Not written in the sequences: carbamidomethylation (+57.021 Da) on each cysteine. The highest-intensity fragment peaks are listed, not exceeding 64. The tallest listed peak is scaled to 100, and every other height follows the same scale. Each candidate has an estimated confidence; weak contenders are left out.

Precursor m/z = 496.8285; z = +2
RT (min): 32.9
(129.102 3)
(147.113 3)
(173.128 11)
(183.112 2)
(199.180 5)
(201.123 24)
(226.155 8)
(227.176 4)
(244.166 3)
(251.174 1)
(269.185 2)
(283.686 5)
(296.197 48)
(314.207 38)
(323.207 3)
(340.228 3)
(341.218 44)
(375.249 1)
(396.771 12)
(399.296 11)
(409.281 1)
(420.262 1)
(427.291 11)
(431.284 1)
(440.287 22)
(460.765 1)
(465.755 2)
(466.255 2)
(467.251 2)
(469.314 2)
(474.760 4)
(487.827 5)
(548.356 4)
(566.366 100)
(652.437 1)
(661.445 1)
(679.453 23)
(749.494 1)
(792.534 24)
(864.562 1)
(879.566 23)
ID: ISLLPKPPK
Conf.: 99%
Modifications: none
Explained intensity: 96%
Bond coverage: 8 of 8
Order not shown by the fragments: none
Fragment matches: 129.10 [y1-H2O] | 147.11 [y1] | 173.13 [a2] | 183.11 [b2-H2O] | 199.18 [int LL-CO] | 201.12 [b2] | 226.16 [y2-H2O] | 227.18 [int LL] | 244.17 [y2] | 283.69 [y5++] | 296.20 [b3-H2O] | 314.21 [b3] | 323.21 [y3-H2O] | 340.23 [y6++] | 341.22 [y3] | 375.25 [b7++] | 396.77 [y7++] | 399.30 [a4] | 409.28 [b4-H2O] | 420.26 [int PKPP] | 427.29 [b4] | 431.28 [y8-H2O++] | 440.29 [y8++] | 469.31 [y4] | 487.83 [precursor-H2O++] | 566.37 [y5] | 652.44 [b6] | 679.45 [y6] | 749.49 [b7] | 792.53 [y7] | 879.57 [y8]

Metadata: Experimental condition: run type: standard. The technique used to fragment the peptides was HCD. Sample: chemically synthesised peptides.